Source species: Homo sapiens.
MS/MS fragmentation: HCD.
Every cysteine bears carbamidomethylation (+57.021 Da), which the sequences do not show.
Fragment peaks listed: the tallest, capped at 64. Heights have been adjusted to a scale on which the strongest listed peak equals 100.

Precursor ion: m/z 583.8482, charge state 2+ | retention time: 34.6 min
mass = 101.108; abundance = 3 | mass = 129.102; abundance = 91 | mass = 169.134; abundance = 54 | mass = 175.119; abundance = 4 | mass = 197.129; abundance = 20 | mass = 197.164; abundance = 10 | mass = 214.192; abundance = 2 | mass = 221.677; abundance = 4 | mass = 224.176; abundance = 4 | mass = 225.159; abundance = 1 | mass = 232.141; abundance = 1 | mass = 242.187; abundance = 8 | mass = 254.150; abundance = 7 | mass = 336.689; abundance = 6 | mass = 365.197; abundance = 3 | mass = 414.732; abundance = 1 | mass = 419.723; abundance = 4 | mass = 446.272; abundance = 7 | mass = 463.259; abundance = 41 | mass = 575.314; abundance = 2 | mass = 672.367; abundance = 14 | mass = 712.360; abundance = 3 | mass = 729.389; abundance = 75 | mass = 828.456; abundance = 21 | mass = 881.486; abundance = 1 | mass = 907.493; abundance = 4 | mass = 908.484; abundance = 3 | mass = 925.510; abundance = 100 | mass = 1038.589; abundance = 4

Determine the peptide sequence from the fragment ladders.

The precursor has m/z 583.8482 and charge 2+, which gives a neutral mass of 1165.682 Da.

y fragments, read from the C-terminus, starting with one water and one proton (19.018):
y1 175.119: +156.101 = R
y2 232.141: +57.022 = G
y4 446.272: +214.131 = a gap that could be L/I + T
y5 575.314: +129.042 = E
y6 672.367: +97.053 = P
y7 729.389: +57.022 = G
y8 828.456: +99.067 = V
y9 925.510: +97.054 = P
y10 1038.589: +113.079 = L/I
MH+ minus the last y ion: 128.10 = K

Together the steps give KLPVGPE<214.131>GR, with each open stretch written as its mass. L = Leu or Ile.

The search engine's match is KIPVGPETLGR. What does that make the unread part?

214.131 = TL (calculated 214.132)
Whole peptide: calculated 1165.682 Da, measured 1165.682.

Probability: 0.99
Explained peaks:
a1 101.108
internal PV-CO 169.134
y1 175.119
internal PV 197.129
a2 214.192
b2-H2O 224.176
b2-NH3 225.159
y2 232.141
b2 242.187
internal PVG 254.150
y6++ 336.689
y7++ 365.197
y8++ 414.732
y4 446.272
y9++ 463.259
y5 575.314
y6 672.367
y7-NH3 712.360
y7 729.389
y8 828.456
y9-H2O 907.493
y9-NH3 908.484
y9 925.510
y10 1038.589